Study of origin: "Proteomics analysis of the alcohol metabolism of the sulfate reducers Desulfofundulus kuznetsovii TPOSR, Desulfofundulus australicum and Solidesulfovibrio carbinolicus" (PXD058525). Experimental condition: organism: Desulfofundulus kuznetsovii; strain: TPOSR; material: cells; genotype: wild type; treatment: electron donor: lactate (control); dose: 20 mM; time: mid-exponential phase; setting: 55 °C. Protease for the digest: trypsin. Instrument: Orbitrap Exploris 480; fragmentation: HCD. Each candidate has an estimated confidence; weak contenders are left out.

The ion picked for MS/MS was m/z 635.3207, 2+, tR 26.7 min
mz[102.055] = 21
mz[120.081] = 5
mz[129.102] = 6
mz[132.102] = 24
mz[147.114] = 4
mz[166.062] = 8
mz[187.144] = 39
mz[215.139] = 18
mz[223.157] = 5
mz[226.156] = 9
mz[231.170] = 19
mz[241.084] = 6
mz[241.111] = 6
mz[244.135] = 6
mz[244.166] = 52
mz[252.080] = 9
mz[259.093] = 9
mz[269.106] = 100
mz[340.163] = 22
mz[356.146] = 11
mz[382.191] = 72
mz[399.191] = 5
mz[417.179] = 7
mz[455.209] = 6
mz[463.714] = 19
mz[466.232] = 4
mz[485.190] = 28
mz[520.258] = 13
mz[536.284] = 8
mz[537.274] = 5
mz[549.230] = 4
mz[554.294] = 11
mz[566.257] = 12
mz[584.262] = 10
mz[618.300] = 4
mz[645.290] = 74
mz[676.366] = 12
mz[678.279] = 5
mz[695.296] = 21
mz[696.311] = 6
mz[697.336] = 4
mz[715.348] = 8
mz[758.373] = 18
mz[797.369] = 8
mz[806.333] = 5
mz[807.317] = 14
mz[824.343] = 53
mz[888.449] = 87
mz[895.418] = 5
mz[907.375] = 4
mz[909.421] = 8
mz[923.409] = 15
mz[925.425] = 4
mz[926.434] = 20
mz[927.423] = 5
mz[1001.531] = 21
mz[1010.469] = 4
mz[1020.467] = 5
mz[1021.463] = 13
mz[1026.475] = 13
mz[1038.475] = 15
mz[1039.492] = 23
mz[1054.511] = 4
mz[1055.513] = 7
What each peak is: 147.11 = y1, 244.17 = y2, 676.37 = y6, 888.45 = y8, 1001.53 = y9, 269.11 = b2, 382.19 = b3, 1026.48 = b9, 129.10 = y1-18, 226.16 = y2-18, 241.11 = a2, 417.18 = internal PDGF, 645.29 = internal PDGFLD, 120.08 = immonium F
Candidate sequences:
1) MHIPDGFLDPK: 98%
PTMs: none; Calculated monoisotopic mass: 1268.6223 Da; Backbone bonds with an ion: 5 of 10; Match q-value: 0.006; Order taken from the database: M1-H2, P4-D5, G6-D9